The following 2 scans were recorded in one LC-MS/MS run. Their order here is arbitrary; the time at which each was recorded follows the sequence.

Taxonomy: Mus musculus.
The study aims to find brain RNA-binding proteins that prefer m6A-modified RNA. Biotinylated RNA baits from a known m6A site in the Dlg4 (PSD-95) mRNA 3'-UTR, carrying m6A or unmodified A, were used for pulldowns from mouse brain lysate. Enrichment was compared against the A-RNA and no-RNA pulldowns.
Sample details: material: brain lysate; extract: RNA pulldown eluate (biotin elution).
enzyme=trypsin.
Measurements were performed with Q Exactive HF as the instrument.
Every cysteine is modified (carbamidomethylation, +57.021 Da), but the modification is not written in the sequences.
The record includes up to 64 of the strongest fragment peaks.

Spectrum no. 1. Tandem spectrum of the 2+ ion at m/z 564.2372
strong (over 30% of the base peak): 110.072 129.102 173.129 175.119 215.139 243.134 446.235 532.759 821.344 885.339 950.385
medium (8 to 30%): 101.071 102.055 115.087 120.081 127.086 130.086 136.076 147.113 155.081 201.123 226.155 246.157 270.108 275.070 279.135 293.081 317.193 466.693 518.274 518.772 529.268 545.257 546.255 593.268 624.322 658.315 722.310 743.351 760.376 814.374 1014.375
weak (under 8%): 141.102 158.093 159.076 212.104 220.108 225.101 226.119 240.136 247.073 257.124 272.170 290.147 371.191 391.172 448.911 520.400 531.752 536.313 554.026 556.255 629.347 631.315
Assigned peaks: 175.12 = y1, 246.16 = y2, 317.19 = y3, 446.24 = y4, 593.27 = y5, 722.31 = y6, 885.34 = y7, 1014.38 = y8, 243.13 = b2, 158.09 = y1-NH3, 529.27 = y5-CH4SO, 658.32 = y6-CH4SO, 821.34 = y7-CH4SO, 950.39 = y8-CH4SO, 215.14 = a2, 102.06 = imm E
Peptide call: LEM[+31.9898]EM[+15.9949]EAAR (good)
Eluted at 15.9 min

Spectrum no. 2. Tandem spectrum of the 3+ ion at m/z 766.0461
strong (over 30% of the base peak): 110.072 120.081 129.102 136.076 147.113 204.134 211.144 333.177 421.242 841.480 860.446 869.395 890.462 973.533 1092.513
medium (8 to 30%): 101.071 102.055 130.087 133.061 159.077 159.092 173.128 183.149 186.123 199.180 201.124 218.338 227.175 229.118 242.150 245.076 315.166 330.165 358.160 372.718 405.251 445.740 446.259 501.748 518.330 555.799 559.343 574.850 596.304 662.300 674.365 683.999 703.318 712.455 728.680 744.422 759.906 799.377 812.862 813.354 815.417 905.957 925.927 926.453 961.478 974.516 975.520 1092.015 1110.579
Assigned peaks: 147.11 = y1, 204.13 = y2, 333.18 = y3, 446.26 = y4, 559.34 = y5, 674.37 = y6, 860.45 = y7, 973.53 = y8, 555.80 = y9 2+, 759.91 = y13 2+, 905.96 = y15 2+, 1092.02 = y18 2+, 229.12 = b2, 358.16 = b3, 662.30 = b11 2+, 869.40 = b14 2+, 925.93 = b15 2+, 129.10 = y1-H2O, 130.09 = y1-NH3, 186.12 = y2-H2O, 315.17 = y3-H2O, 815.42 = y14-H2O 2+, 961.48 = y16-NH3 2+, 201.12 = a2, 330.17 = a3, 159.08 = internal AS, 199.18 = internal LL-CO, 227.18 = internal LL, 245.08 = internal N[+0.9840]E, 101.07 = imm Q, 102.06 = imm E, 110.07 = imm H, 136.08 = imm Y, 159.09 = imm W
Peptide call: LN[+0.9840]EQYEHASIHLWDLLEGK (firm)
Eluted at 64.4 min